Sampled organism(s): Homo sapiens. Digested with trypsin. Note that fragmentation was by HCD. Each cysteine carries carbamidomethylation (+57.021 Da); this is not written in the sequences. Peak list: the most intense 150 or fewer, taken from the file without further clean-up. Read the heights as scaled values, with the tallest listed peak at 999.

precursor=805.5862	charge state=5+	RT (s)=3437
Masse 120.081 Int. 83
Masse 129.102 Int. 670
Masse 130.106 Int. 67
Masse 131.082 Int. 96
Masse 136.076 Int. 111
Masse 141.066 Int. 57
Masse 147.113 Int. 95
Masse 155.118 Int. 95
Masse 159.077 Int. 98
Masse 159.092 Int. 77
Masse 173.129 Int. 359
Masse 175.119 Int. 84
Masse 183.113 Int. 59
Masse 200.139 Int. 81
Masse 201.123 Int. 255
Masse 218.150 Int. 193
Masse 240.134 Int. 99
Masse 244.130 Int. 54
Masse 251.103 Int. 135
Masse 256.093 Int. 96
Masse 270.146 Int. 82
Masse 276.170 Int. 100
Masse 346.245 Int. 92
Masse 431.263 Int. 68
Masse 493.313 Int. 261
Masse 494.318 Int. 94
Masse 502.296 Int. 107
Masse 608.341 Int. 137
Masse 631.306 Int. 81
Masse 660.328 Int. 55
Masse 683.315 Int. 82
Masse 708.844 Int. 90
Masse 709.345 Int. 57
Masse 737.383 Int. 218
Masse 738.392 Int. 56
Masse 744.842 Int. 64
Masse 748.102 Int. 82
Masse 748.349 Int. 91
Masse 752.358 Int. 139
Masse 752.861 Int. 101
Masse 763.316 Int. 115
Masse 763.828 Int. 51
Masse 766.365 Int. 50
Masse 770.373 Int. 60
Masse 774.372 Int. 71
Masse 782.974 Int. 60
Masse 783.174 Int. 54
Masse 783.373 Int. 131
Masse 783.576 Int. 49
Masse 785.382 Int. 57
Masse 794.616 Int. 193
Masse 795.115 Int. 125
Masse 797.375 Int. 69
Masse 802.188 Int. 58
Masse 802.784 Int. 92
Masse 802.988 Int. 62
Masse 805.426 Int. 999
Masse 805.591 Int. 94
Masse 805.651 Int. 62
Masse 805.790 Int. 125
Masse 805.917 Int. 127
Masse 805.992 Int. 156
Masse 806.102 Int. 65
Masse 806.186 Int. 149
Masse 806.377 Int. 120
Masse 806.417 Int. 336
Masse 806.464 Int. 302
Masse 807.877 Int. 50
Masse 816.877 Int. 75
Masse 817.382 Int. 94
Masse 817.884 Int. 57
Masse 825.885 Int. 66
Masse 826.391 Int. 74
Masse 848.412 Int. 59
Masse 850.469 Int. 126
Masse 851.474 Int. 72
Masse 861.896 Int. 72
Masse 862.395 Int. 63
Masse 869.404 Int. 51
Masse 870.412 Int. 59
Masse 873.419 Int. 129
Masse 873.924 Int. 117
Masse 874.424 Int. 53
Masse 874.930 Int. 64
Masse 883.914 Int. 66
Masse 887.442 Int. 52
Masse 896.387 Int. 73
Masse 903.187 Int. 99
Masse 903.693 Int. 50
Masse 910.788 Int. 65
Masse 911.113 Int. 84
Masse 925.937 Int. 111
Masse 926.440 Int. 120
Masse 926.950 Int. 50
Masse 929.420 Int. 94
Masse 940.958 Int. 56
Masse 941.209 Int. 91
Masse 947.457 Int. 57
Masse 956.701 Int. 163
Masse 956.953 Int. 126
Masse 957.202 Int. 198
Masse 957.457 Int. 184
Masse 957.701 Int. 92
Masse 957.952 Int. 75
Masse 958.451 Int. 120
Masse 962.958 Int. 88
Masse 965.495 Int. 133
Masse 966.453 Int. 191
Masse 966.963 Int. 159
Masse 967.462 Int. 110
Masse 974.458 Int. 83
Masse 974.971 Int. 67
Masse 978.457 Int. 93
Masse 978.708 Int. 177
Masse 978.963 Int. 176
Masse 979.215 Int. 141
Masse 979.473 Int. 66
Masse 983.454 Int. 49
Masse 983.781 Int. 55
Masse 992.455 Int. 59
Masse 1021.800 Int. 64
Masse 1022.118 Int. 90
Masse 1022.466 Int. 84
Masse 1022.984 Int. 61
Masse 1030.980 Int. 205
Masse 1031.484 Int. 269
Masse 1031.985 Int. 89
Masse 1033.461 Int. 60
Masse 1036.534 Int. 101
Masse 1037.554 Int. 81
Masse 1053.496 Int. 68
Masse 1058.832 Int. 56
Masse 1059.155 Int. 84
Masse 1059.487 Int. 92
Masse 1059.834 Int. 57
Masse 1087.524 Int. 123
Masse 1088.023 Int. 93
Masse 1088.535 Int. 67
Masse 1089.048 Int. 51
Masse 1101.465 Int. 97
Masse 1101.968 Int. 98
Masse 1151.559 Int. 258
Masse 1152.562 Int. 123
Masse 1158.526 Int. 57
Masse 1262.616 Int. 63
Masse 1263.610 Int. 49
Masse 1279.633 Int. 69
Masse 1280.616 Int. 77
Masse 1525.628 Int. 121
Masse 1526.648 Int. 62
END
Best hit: LSSEDKETM(ox)EKAVEEKIEWLESHQDADIEDFKAK
Reliability: almost certain
Alternative assignments: none found
PTMs: oxidation on M9 | Molecular formula: C173H271N43O65S | Measured neutral mass: 4022.895 Da | Residues whose order the peaks leave open: S3-K11, H23-Q24
Assignments: y1+ = 147.113, y2+ = 218.150, y3+ = 346.245, y4+ = 493.313, y5+ = 608.341, y6+ = 737.383, y7+ = 850.469, y8+ = 965.495, y9+ = 1036.534, y10+ = 1151.559, y12++ = 708.844, y13++ = 752.358, y14++ = 816.877, y15++ = 873.419, y16++ = 966.453, y17++ = 1030.980, y18++ = 1087.524, y21++ = 1280.616, y23+++ = 910.788, y33^5 = 782.974, b2+ = 201.123, b12++ = 683.315, b14++ = 797.375, b15++ = 861.896, b16++ = 925.937, y1-H2O+ = 129.102, y2-H2O+ = 200.139, y11-H2O++ = 631.306, y14-H2O++ = 807.877, y16-H2O++ = 957.457, y17-NH3++ = 1022.466, b2-H2O+ = 183.113, b3-H2O+ = 270.146, a2+ = 173.129, precursor-NH3^5 = 802.188, precursor^5 = 805.591, int(DK) = 244.130, int(FK) = 276.170, imm F = 120.081, imm W = 159.092, y1-H2O+ 13C = 130.106, y4+ 13C = 494.318, y12++ 13C = 709.345, y6+ 13C = 738.392, y13++ 13C = 752.861, y33^5 13C = 783.174, y33^5 13C2 = 783.373, y33^5 13C3 = 783.576, precursor^5 13C = 805.790, precursor^5 13C2 = 805.992, precursor^5 13C3 = 806.186, y14++ 13C = 817.382, y14++ 13C2 = 817.884, y7+ 13C = 851.474, b15++ 13C = 862.395, y15++ 13C = 873.924, y15++ 13C2 = 874.424, y15++ 13C3 = 874.930, b16++ 13C = 926.440, b16++ 13C2 = 926.950, y16-H2O++ 13C = 957.952, y16-H2O++ 13C2 = 958.451, y16++ 13C = 966.963, y16++ 13C2 = 967.462, y17++ 13C = 1031.484, y17++ 13C2 = 1031.985, y18++ 13C = 1088.023, y10+ 13C = 1152.562